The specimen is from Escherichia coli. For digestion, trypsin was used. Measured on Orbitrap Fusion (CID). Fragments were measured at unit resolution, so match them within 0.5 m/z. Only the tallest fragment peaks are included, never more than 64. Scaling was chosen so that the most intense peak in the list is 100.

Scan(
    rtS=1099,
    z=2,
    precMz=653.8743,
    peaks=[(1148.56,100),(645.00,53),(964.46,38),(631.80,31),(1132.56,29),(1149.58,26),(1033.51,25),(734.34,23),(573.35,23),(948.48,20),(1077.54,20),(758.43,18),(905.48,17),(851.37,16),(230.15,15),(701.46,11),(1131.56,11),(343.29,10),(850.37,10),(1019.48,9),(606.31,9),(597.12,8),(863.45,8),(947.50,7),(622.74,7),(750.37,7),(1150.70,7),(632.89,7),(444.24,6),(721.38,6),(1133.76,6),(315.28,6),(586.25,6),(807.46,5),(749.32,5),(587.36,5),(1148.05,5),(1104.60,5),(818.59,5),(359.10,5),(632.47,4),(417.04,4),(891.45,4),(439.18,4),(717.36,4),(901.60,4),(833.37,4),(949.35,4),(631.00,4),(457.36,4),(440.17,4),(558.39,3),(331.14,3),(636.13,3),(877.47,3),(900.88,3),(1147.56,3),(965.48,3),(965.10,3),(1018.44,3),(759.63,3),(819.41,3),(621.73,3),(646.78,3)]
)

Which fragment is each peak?
315.28 -> a1; 343.29 -> b1; 444.24 -> b2; 573.35 -> b3; 606.31 -> y5; 645.00 -> parent-H2O^2+; 701.46 -> b4; 717.36 -> y6-NH3; 734.34 -> y6; 758.43 -> b5; 759.63 -> b5 isotope; 863.45 -> y7; 877.47 -> a6; 905.48 -> b6; 947.50 -> y8-NH3; 964.46 -> y8; 1033.51 -> b7; 1104.60 -> a8; 1132.56 -> b8; 1133.76 -> b8 isotope

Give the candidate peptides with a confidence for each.
[TMT6plex]-LTEQGFQVR
Probability: 99%
Not ruled out: none found

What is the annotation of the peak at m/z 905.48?
Ion b6 is the peak at m/z 905.48: the first 6 residues (LTEQGF), charge 1+.

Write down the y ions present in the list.
y5, y6, y7 and y8.

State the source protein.
DNA-binding dual transcriptional regulator OmpR (ompR, P0AA18), residues 24 to 32.